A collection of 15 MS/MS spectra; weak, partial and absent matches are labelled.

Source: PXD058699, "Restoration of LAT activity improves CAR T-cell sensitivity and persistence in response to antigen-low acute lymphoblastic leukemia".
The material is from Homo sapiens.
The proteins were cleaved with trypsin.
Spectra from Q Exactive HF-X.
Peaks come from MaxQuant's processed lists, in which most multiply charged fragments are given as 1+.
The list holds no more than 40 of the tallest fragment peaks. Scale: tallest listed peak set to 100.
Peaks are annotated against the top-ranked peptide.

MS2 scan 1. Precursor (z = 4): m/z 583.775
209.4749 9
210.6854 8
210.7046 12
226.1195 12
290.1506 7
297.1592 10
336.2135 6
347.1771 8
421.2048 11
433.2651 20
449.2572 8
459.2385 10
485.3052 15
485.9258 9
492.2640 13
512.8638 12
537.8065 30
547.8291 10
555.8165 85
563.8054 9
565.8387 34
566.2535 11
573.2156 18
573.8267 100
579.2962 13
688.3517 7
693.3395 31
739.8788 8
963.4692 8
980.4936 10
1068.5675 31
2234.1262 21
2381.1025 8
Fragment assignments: 492.2640 y4; 579.2962 y5; 290.1506 y5^2+; 693.3395 y6; 347.1771 y6^2+; 980.4936 y9; 688.3517 y13^2+; 459.2385 y13^3+; 963.4692 y9-NH3; 573.2156 b5-H3PO4; 297.1592 internal-PQA
Rank 1: S(+79.97)R(+6.02)SSS(+79.97)PGK(+4.03)PQAVSSLNSSHSR(+6.02) 0.35; alternatively SR(+6.02)SS(+79.97)S(+79.97)PGK(+4.03)PQAVSSLNSSHSR(+6.02) 0.20; alternatively SR(+6.02)S(+79.97)SS(+79.97)PGK(+4.03)PQAVSSLNSSHSR(+6.02) 0.15; alternatively S(+79.97)R(+6.02)SS(+79.97)SPGK(+4.03)PQAVSSLNSSHSR(+6.02) 0.10
Too few site-determining ions to place the modification firmly.

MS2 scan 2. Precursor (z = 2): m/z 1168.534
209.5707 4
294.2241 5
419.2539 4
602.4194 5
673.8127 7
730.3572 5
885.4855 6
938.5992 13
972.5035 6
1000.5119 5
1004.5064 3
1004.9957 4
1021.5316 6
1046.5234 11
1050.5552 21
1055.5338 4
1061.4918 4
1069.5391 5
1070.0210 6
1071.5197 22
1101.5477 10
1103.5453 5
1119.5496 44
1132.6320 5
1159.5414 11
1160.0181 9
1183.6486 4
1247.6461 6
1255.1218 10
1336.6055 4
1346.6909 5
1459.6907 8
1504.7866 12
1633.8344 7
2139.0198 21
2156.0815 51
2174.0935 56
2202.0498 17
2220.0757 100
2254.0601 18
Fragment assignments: 294.2241 y2; 885.4855 y7; 1000.5119 y8; 1132.6320 y9; 1247.6461 y10; 1504.7866 y13; 1633.8344 y14; 1004.5064 y18-H3PO4^2+; 1119.5496 p-H3PO4^2+; 1159.5414 p-H2O^2+; 1160.0181 p-NH3^2+
Rank 1: ETFS(+79.97)SAEGTVDK(+4.03)DTTIM(+15.99)ELR(+6.02) 0.45; alternatively ETFSS(+79.97)AEGTVDK(+4.03)DTTIM(+15.99)ELR(+6.02) 0.35; alternatively ET(+79.97)FSSAEGTVDK(+4.03)DTTIM(+15.99)ELR(+6.02) 0.05
Too few site-determining ions to place the modification firmly.

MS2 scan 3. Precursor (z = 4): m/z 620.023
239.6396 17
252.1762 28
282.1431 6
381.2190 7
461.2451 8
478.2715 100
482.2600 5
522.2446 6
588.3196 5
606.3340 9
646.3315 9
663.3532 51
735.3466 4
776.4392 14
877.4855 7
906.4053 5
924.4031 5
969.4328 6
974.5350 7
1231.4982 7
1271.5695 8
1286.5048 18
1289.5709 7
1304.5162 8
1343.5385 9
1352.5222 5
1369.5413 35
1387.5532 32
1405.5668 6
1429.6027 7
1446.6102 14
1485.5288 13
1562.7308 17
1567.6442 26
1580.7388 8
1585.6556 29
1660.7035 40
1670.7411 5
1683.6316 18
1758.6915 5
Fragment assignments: 252.1762 y2; 381.2190 y3; 478.2715 y4; 239.6396 y4^2+; 606.3340 y5; 663.3532 y6; 776.4392 y7; 877.4855 y8; 974.5350 y9; 461.2451 y4-NH3; 588.3196 y5-H2O; 646.3315 y6-NH3; 1304.5162 b12-H3PO4; 1405.5668 b13-H3PO4; 1485.5288 b13-H2O; 1683.6316 b15-H2O
Rank 1: SS(+79.97)PVNNHHS(+79.97)PGQTPTLGQPEAR(+6.02) 0.55; alternatively S(+79.97)SPVNNHHS(+79.97)PGQTPTLGQPEAR(+6.02) 0.15; alternatively S(+79.97)S(+79.97)PVNNHHSPGQTPTLGQPEAR(+6.02) 0.10; alternatively SSPVNNHHS(+79.97)PGQT(+79.97)PTLGQPEAR(+6.02) 0.05
Too few site-determining ions to place the modification firmly.

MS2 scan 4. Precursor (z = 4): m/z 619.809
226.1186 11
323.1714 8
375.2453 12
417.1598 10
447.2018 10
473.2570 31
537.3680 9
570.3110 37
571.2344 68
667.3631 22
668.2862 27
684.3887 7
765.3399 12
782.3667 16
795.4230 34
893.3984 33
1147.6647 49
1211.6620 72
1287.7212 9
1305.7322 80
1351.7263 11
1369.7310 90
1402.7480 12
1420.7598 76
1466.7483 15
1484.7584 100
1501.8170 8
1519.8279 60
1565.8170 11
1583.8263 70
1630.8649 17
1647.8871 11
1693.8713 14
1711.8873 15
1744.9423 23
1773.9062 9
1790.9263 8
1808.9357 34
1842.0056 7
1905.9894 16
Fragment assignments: 375.2453 y3; 537.3680 y4; 1211.6620 y10; 1369.7310 y12; 1484.7584 y13; 1583.8263 y14; 1711.8873 y15; 1808.9357 y16; 1905.9894 y17; 417.1598 b3; 571.2344 b5; 668.2862 b6; 765.3399 b7; 893.3984 b8; 447.2018 b8^2+; 1147.6647 y10-CH4SO; 1305.7322 y12-CH4SO; 1351.7263 y12-H2O; 1420.7598 y13-CH4SO; 1466.7483 y13-H2O; 1519.8279 y14-CH4SO; 1565.8170 y14-H2O; 1647.8871 y15-CH4SO; 1693.8713 y15-H2O; 1744.9423 y16-CH4SO; 1790.9263 y16-H2O; 473.2570 b5-H3PO4; 570.3110 b6-H3PO4; 667.3631 b7-H3PO4; 795.4230 b8-H3PO4; 226.1186 internal-PQ; 323.1714 internal-PPQ
Rank 1: SR(+6.02)S(+79.97)PGPPQVDGTPTM(+15.99)SLER(+6.02)PPR(+6.02) 0.70; alternatively S(+79.97)R(+6.02)SPGPPQVDGTPTM(+15.99)SLER(+6.02)PPR(+6.02) 0.20
Too few site-determining ions to place the modification firmly.

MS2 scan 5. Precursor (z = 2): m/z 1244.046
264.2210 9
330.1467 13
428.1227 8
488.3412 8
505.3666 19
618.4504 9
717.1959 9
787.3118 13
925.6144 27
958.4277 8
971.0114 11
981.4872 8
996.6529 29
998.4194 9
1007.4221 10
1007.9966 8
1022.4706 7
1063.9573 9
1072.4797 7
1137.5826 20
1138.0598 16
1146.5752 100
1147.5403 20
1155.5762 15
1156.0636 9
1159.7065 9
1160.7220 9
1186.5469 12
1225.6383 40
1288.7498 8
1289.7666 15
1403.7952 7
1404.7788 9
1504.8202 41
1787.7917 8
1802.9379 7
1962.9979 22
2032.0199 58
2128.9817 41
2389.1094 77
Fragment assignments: 264.2210 y2; 505.3666 y4; 618.4504 y5; 925.6144 y8; 996.6529 y9; 1159.7065 y10; 1288.7498 y11; 1403.7952 y12; 1504.8202 y13; 428.1227 b3; 717.1959 b5; 488.3412 y4-NH3; 981.4872 y17-H3PO4^2+; 2128.9817 y18-H3PO4; 330.1467 b3-H3PO4
Rank 1: YPS(+79.97)C(+57.02)ES(+79.97)VTDEYAGHLIQILK(+4.03) 0.90; alternatively YPS(+79.97)C(+57.02)ESVT(+79.97)DEYAGHLIQILK(+4.03) 0.05
Too few site-determining ions to place the modification firmly.

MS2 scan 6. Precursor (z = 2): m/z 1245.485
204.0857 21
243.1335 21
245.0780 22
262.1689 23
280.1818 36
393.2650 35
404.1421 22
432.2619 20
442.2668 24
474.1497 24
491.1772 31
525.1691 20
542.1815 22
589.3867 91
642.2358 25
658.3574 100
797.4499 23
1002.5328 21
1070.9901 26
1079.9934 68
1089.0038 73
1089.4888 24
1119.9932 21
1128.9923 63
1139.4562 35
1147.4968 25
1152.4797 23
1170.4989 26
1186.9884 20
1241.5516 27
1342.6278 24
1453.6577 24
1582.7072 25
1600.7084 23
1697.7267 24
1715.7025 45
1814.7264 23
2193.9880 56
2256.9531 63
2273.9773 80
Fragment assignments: 280.1818 y2; 393.2650 y3; 589.3867 y5; 1139.4562 y9; 491.1772 b5; 262.1689 y2-H2O; 1241.5516 y11-H3PO4; 1342.6278 y12-H3PO4; 1600.7084 y14-H3PO4; 1715.7025 y15-H3PO4; 474.1497 b5-NH3; 404.1421 internal-SSND
Rank 1: SSSNDSVDEETAES(+79.97)DTS(+79.97)PVLEK(+4.03) 0.45; alternatively SSSNDSVDEETAESDT(+79.97)S(+79.97)PVLEK(+4.03) 0.40
Too few site-determining ions to place the modification firmly.

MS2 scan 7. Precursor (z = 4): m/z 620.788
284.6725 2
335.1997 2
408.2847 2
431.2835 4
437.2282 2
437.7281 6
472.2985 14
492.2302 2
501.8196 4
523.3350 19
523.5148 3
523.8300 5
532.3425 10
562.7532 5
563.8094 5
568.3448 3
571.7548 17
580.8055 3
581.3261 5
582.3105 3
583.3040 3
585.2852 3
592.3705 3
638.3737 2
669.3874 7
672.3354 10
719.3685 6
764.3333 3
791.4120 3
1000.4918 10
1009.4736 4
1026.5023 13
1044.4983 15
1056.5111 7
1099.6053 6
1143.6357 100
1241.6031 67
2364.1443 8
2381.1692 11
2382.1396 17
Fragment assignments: 431.2835 y3; 568.3448 y4; 284.6725 y4^2+; 669.3874 y5; 335.1997 y5^2+; 1056.5111 b8; 764.3333 b13-H3PO4^2+
Rank 1: ER(+6.02)R(+6.02)EEQTDTS(+79.97)DGESVTHHIR(+6.02) 0.50; alternatively ER(+6.02)R(+6.02)EEQTDT(+79.97)SDGESVTHHIR(+6.02) 0.20; alternatively ER(+6.02)R(+6.02)EEQTDTSDGES(+79.97)VTHHIR(+6.02) 0.15
Too few site-determining ions to place the modification firmly.

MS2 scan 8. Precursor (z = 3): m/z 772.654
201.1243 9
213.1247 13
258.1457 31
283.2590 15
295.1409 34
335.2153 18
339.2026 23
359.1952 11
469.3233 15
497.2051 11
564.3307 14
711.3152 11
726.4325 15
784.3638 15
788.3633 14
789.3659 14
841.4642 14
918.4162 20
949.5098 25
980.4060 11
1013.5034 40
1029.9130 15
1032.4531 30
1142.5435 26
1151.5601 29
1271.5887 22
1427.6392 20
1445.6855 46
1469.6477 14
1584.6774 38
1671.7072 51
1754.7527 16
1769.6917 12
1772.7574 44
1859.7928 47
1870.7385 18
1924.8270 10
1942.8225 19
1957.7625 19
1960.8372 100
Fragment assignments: 283.2590 y2; 469.3233 y4; 726.4325 y6; 1013.5034 y9; 1142.5435 y10; 1271.5887 y11; 1769.6917 y15; 1870.7385 y16; 1957.7625 y17; 1029.9130 y18^2+; 258.1457 b3; 359.1952 b4; 1469.6477 y13-H3PO4; 1584.6774 y14-H3PO4; 1671.7072 y15-H3PO4; 1772.7574 y16-H3PO4; 1859.7928 y17-H3PO4; 1960.8372 y18-H3PO4; 201.1243 internal-VT
Rank 1: TGVTSTSDS(+79.97)EEEGDDQEGEK(+4.03)K(+4.03) 0.55; alternatively TGVTSTS(+79.97)DSEEEGDDQEGEK(+4.03)K(+4.03) 0.30; alternatively TGVTST(+79.97)SDSEEEGDDQEGEK(+4.03)K(+4.03) 0.05; alternatively TGVTS(+79.97)TSDSEEEGDDQEGEK(+4.03)K(+4.03) 0.05
Too few site-determining ions to place the modification firmly.

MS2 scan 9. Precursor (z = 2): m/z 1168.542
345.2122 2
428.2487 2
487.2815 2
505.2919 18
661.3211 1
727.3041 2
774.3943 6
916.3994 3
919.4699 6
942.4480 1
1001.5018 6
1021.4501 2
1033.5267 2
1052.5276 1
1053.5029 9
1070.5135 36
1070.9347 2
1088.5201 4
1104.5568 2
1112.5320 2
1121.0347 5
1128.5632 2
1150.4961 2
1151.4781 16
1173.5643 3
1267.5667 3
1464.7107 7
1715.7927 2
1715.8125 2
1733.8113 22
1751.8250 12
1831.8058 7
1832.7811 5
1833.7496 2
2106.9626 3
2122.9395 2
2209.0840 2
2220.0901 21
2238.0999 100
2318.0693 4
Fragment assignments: 505.2919 y4; 774.3943 y7; 1112.5320 b9; 1831.8058 b16; 916.3994 b16^2+; 487.2815 y4-H2O; 1033.5267 y18-H3PO4^2+; 1464.7107 b13-H3PO4; 1733.8113 b16-H3PO4
Rank 1: GDR(+6.02)EEEVER(+6.02)PVSS(+79.97)PGDPEQK(+4.03) 0.50; alternatively GDR(+6.02)EEEVER(+6.02)PVS(+79.97)SPGDPEQK(+4.03) 0.05
Too few site-determining ions to place the modification firmly.

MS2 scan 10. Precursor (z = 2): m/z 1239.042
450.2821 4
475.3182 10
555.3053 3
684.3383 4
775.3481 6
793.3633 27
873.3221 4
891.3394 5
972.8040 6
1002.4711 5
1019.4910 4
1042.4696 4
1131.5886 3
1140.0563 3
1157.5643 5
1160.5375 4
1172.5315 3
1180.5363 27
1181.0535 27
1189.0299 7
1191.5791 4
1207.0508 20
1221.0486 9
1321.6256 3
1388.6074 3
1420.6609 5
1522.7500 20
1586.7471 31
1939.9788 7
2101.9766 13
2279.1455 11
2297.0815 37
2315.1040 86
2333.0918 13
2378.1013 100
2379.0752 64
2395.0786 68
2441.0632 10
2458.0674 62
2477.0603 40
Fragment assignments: 555.3053 y4; 684.3383 y5; 1160.5375 y9; 1586.7471 y13; 2101.9766 y17; 891.3394 b7; 1388.6074 b12; 1522.7500 y13-CH4SO; 1042.4696 y17-H2O^2+; 793.3633 b7-H3PO4; 873.3221 b7-H2O; 1207.0508 p-CH4SO^2+
Rank 1: EMDTAR(+6.02)T(+79.97)PLSEAEFEEIM(+15.99)NR(+6.02) 0.70; alternatively EMDT(+79.97)AR(+6.02)TPLSEAEFEEIM(+15.99)NR(+6.02) 0.15
Too few site-determining ions to place the modification firmly.

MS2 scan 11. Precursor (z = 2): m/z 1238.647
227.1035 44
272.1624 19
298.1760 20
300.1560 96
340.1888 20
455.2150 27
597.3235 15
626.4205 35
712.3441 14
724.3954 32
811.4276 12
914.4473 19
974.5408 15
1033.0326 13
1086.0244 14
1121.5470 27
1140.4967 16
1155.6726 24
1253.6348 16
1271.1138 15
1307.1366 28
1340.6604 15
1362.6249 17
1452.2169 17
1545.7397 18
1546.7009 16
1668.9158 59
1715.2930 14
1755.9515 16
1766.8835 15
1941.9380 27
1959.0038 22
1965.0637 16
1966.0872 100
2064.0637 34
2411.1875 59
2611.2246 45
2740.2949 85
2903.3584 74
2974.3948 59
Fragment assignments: 724.3954 y6; 1253.6348 y13; 1766.8835 y18; 2064.0637 y21; 300.1560 b3; 626.4205 y6-H3PO4; 1155.6726 y13-H3PO4; 1668.9158 y18-H3PO4; 1755.9515 y19-H3PO4; 1966.0872 y21-H3PO4; 272.1624 a3; 298.1760 internal-PIS
Rank 1: GELIPISPSTEVGGSGIGTPPS(+79.97)VLK(+4.03) 0.90

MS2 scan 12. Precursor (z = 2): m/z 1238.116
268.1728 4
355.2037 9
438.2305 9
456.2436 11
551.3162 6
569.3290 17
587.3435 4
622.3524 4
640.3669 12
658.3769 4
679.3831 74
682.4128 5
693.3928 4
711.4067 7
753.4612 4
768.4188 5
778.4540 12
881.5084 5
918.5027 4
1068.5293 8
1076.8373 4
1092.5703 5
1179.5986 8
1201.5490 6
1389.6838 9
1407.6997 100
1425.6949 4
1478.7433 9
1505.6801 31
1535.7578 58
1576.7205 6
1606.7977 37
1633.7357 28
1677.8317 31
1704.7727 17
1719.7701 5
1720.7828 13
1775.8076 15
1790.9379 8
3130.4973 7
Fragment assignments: 268.1728 y2; 355.2037 y3; 679.3831 y6; 778.4540 y7; 1505.6801 y14; 1576.7205 y15; 1633.7357 y16; 1704.7727 y17; 1775.8076 y18; 587.3435 b6; 918.5027 y9-H3PO4; 1092.5703 y11-H3PO4; 1179.5986 y12-H3PO4; 1407.6997 y14-H3PO4; 1478.7433 y15-H3PO4; 1535.7578 y16-H3PO4; 1606.7977 y17-H3PO4; 1677.8317 y18-H3PO4; 1790.9379 y19-H3PO4; 456.2436 b5-H2O; 569.3290 b6-H2O; 682.4128 b7-H2O; 881.5084 b10-H2O
Rank 1: LSVSSLLAAGAPMSSSAS(+79.97)VPNLSSR(+6.02) 0.75; alternatively LSVSSLLAAGAPMSSS(+79.97)ASVPNLSSR(+6.02) 0.15; alternatively LSVSSLLAAGAPMSS(+79.97)SASVPNLSSR(+6.02) 0.05
Too few site-determining ions to place the modification firmly.

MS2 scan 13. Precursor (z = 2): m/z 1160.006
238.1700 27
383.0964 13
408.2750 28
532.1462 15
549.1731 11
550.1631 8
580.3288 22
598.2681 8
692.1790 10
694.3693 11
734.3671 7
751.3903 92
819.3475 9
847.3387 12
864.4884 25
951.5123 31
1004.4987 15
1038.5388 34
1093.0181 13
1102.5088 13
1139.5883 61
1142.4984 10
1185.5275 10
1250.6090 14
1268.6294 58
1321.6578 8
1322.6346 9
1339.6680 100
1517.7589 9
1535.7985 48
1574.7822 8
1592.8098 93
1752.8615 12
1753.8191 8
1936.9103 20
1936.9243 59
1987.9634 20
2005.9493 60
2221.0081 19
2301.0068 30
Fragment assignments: 238.1700 y2; 408.2750 y4; 580.3288 y6; 694.3693 y7; 751.3903 y8; 951.5123 y10; 1038.5388 y11; 1139.5883 y12; 1268.6294 y13; 1339.6680 y14; 1535.7985 y16; 1592.8098 y17; 1752.8615 y18; 1936.9243 y20; 383.0964 b3; 734.3671 y8-NH3; 1250.6090 y13-H2O; 1321.6578 y14-H2O; 1322.6346 y14-NH3; 1517.7589 y16-H2O; 1574.7822 y17-H2O; 2005.9493 y21-H3PO4; 549.1731 b5-H2O; 550.1631 b5-NH3; 598.2681 internal-PSC(+57.02)GPV
Rank 1: QSS(+79.97)PSC(+57.02)GPVAETSSIGNGDGISK(+4.03) 0.70; alternatively QS(+79.97)SPSC(+57.02)GPVAETSSIGNGDGISK(+4.03) 0.25
Too few site-determining ions to place the modification firmly.

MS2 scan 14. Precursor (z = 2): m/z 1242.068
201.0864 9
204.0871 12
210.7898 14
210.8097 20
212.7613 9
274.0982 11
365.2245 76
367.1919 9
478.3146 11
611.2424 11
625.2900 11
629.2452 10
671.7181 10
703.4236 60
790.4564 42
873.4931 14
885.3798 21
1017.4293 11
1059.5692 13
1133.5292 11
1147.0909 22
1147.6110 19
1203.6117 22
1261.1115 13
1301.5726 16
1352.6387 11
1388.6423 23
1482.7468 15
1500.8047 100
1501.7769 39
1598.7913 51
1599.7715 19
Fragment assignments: 365.2245 y3; 478.3146 y4; 703.4236 y6; 790.4564 y7; 1301.5726 y11; 1388.6423 y12; 1598.7913 y14; 201.0864 b2; 629.2452 b7; 885.3798 b9; 873.4931 y8-H3PO4; 1059.5692 y9-H3PO4; 1203.6117 y11-H3PO4; 1500.8047 y14-H3PO4; 1133.5292 y21-NH3^2+; 611.2424 b7-H2O
Rank 1: AEGGQGEQQPLSGSWT(+79.97)SPQLPSR(+6.02) 0.75; alternatively AEGGQGEQQPLSGSWTS(+79.97)PQLPSR(+6.02) 0.20
Too few site-determining ions to place the modification firmly.

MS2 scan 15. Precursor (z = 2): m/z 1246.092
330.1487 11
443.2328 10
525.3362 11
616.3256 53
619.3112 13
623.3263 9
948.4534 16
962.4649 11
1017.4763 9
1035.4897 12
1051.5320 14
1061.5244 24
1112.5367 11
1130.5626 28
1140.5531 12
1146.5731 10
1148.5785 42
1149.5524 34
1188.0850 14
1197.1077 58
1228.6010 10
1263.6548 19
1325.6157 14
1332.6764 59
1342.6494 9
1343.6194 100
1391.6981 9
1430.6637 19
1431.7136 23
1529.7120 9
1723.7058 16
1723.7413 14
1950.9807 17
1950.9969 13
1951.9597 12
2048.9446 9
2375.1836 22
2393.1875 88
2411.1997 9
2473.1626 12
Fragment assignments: 616.3256 y5; 1343.6194 y12; 1430.6637 y13; 1529.7120 y14; 2048.9446 y19; 443.2328 b4; 962.4649 b9; 1061.5244 b10; 1148.5785 b11; 1342.6494 b13; 1051.5320 y10-H3PO4; 1325.6157 y12-H2O; 1332.6764 y13-H3PO4; 1950.9807 y19-H3PO4; 1140.5531 y22-H3PO4^2+; 623.3263 b6-H2O; 1130.5626 b11-H2O; 1197.1077 p-H3PO4^2+; 330.1487 internal-PMT; 619.3112 internal-PTSSFV
Rank 1: IPMTPTSSFVSPPPPTAS(+79.97)PHSNR(+6.02) 0.85; alternatively IPMTPTSSFVSPPPPT(+79.97)ASPHSNR(+6.02) 0.05
Too few site-determining ions to place the modification firmly.